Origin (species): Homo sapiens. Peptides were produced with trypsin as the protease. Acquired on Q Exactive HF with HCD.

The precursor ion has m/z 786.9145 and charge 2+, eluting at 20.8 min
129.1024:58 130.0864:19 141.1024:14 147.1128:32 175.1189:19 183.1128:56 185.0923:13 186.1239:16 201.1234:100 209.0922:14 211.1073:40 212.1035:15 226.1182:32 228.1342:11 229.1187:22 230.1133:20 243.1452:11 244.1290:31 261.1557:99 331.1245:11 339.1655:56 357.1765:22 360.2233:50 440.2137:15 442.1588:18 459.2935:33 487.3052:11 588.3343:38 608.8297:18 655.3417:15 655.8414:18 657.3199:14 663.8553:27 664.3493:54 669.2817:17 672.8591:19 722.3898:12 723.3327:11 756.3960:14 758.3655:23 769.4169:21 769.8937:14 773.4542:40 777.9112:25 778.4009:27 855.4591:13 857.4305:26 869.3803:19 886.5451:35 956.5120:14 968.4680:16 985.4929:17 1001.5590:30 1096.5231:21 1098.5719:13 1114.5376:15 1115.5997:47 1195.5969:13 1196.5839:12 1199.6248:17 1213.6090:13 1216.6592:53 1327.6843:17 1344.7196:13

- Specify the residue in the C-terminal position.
  K (lysine).

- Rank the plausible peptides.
  1. EVQTNDLK[Carbamidomethyl]EVVNK [90%]

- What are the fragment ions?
  * 147.1128 = y(1)+
* 261.1557 = y(2)+
* 360.2233 = y(3)+
* 459.2935 = y(4)+
* 588.3343 = y(5)+
* 773.4542 = y(6)+
* 886.5451 = y(7)+
* 1001.5590 = y(8)+
* 1115.5997 = y(9)+
* 1216.6592 = y(10)+
* 608.8297 = y(10)++
* 1344.7196 = y(11)+
* 672.8591 = y(11)++
* 722.3898 = y(12)++
* 229.1187 = b(2)+
* 357.1765 = b(3)+
* 985.4929 = b(8)+
* 1114.5376 = b(9)+
* 1213.6090 = b(10)+
* 129.1024 = y(1)-H2O+
* 130.0864 = y(1)-NH3+
* 243.1452 = y(2)-H2O+
* 244.1290 = y(2)-NH3+
* 1098.5719 = y(9)-NH3+
* 1199.6248 = y(10)-NH3+
* 1327.6843 = y(11)-NH3+
* 663.8553 = y(11)-H2O++
* 664.3493 = y(11)-NH3++
* 211.1073 = b(2)-H2O+
* 339.1655 = b(3)-H2O+
* 440.2137 = b(4)-H2O+
* 669.2817 = b(6)-H2O+
* 968.4680 = b(8)-NH3+
* 1096.5231 = b(9)-H2O+
* 1195.5969 = b(10)-H2O+
* 1196.5839 = b(10)-NH3+
* 201.1234 = a(2)+
* 777.9112 = precursor-H2O++
* 778.4009 = precursor-NH3++
* 212.1035 = int(QT-H2O)
* 228.1342 = int(VQ)
* 230.1133 = int(QT)
* 331.1245 = int(TND)

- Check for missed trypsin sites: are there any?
  No site was missed.

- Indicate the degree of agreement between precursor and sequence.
  Computed m/z 786.9150, giving -0.7 ppm error.